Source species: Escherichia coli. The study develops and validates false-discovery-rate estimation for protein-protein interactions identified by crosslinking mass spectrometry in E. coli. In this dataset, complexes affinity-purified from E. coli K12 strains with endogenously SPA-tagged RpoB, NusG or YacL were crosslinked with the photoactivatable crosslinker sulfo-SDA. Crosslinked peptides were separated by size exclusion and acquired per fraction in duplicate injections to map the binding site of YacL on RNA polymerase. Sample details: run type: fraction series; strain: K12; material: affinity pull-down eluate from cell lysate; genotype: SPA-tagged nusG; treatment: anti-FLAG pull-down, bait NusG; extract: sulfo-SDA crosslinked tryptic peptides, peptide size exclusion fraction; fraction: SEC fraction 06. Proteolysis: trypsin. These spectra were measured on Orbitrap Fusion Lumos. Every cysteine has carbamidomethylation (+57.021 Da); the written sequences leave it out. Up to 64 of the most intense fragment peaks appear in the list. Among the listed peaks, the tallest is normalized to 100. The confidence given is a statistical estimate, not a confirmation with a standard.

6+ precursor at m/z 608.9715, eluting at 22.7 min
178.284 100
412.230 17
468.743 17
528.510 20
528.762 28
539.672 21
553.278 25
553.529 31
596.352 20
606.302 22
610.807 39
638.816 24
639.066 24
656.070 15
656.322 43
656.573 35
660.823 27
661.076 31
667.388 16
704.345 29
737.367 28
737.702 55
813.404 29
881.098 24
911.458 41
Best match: RRPGMYTDTTRPNHLGQEVIDNSVDEALAGHAK
Est. probability: 60%
Precursor neutral mass: 3647.785 Da
Marked peaks:
y4 412.23
y6 596.35
y7 667.39
y9 911.46
y12++ 606.30
b18+++ 704.35
b19+++ 737.37
b21+++ 813.40
b19+++ iso1 737.70